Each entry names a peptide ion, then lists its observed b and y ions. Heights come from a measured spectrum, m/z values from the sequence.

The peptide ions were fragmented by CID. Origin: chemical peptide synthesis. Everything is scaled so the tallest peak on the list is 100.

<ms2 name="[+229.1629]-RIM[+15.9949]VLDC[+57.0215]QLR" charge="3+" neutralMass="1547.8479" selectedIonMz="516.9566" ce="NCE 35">
<mz>804.403 691.319 687.875 631.333 576.292 567.304 487.289 175.119</mz>
<intensity>20 40 30 40 90 10 100 10</intensity>
<ion>"y6" "y5" "b9^2" "b8^2" "y4" "b7^2" "b6^2" "y1"</ion>
</ms2>

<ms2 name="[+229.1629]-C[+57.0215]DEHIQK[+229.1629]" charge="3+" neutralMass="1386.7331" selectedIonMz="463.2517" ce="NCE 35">
<mz>771.329 634.270 617.418 506.740 505.228 504.334 499.777 442.710 442.264 390.201 386.168 377.742 376.276 309.213 252.671</mz>
<intensity>22 15 27 24 89 61 5 56 100 6 66 15 37 11 2</intensity>
<ion>"b4" "b3" "y3" "b6^2" "b2" "y2" "y6^2" "b5^2" "y5^2" "b1" "b4^2" "y4^2" "y1" "y3^2" "y2^2"</ion>
</ms2>

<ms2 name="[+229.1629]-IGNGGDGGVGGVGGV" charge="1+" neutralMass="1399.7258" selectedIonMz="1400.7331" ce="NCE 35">
<mz>1283.654 1226.633 1169.611 1070.543 1058.486 1013.521 956.500 887.422 857.431 800.410 743.389 658.352 628.362 571.340 514.319</mz>
<intensity>17 20 47 30 6 17 33 1 25 8 100 2 5 4 6</intensity>
<ion>"b14" "b13" "b12" "b11" "y14" "b10" "b9" "y12" "b8" "b7" "b6" "y9" "b5" "b4" "b3"</ion>
</ms2>

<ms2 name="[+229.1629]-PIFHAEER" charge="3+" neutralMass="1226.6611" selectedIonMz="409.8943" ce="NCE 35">
<mz>788.369 724.434 641.300 587.375 527.282 504.241 462.761 451.230 440.307 433.204 398.239 394.688 362.721 327.223 321.154 304.162 175.119</mz>
<intensity>2 3 14 94 47 100 13 1 29 26 17 20 48 2 31 11 21</intensity>
<ion>"y6" "b4" "y5" "b3" "b7^2" "y4" "b6^2" "y7^2" "b2" "y3" "b5^2" "y6^2" "b4^2" "b1" "y5^2" "y2" "y1"</ion>
</ms2>

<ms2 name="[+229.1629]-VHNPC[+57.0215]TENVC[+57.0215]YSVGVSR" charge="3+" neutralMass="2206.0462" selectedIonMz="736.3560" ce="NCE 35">
<mz>1370.637 1280.625 1269.589 1181.557 1140.547 1067.514 1026.504 1016.975 973.459 939.915 938.472 927.435 923.924 895.414 871.385 845.879 837.424 814.364 802.363 767.405 720.832 685.822 677.393 640.816 604.341 591.282 580.340 570.777 534.261 517.309 513.755 469.739 466.298 464.221 419.216 418.241 361.219 339.200 329.239 290.674 262.151</mz>
<intensity>5 6 6 3 15 5 28 3 30 2 4 95 10 10 7 13 23 19 22 38 24 2 2 100 33 63 46 1 20 15 2 8 18 5 17 30 5 3 4 6 10</intensity>
<ion>"y12" "b9" "y11" "b8" "y10" "b7" "y9" "b16^2" "b15^2" "y16^2" "b6" "y8" "b14^2" "b13^2" "y15^2" "b12^2" "b5" "y14^2" "b11^2" "y7" "b10^2" "y12^2" "b4" "b9^2" "y6" "b8^2" "b3" "y10^2" "b7^2" "y5" "y9^2" "b6^2" "b2" "y8^2" "b5^2" "y4" "y3" "b4^2" "b1" "b3^2" "y2"</ion>
</ms2>

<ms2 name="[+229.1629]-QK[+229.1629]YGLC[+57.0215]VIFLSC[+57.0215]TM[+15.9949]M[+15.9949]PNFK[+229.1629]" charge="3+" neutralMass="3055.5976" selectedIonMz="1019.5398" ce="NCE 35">
<mz>1768.023 1680.991 1636.773 1567.907 1489.705 1420.839 1376.621 1341.172 1307.755 1289.589 1267.638 1210.616 1208.686 1162.090 1129.558 1090.035 1088.572 1061.524 1048.656 1028.511 1004.982 964.531 935.571 924.967 884.515 881.475 878.550 875.432 840.999 818.890 784.457 745.356 734.440 715.487 710.923 688.814 654.381 645.298 637.387 604.847 565.283 524.831 523.344 376.276 358.229</mz>
<intensity>4 12 4 8 6 15 25 17 4 6 8 12 4 71 33 12 42 6 8 6 6 25 6 10 54 19 6 25 83 8 100 6 96 4 52 6 31 6 6 21 2 4 6 21 2</intensity>
<ion>"b11" "b10" "y11" "b9" "y10" "b8" "y9" "b18^2" "b7" "y8" "b17^2" "b16^2" "b6" "b15^2" "y7" "y16^2" "b14^2" "y15^2" "b5" "y6" "y14^2" "b12^2" "b4" "y13^2" "b11^2" "y5" "b3" "y12^2" "b10^2" "y11^2" "b9^2" "y10^2" "y4" "b2" "b8^2" "y9^2" "b7^2" "y8^2" "y3" "b6^2" "y7^2" "b5^2" "y2" "y1" "b1"</ion>
</ms2>

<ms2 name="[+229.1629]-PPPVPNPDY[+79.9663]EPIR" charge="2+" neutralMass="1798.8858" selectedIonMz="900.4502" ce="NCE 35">
<mz>1625.781 1473.677 1415.645 1376.625 1286.602 1279.572 1180.503 1083.451 1043.572 969.408 928.545 872.355 831.493 757.328 737.342 717.450 688.816 640.290 620.397 590.755 514.298 424.276 385.256 327.223</mz>
<intensity>9 26 16 20 4 8 100 5 52 20 2 9 22 59 11 2 2 2 75 1 3 2 11 1</intensity>
<ion>"b12" "y12" "b10" "y11" "b9" "y10" "y9" "y8" "b8" "y7" "b7" "y6" "b6" "y5" "y12^2" "b5" "y11^2" "y10^2" "b4" "y9^2" "y4" "b2" "y3" "b1"</ion>
</ms2>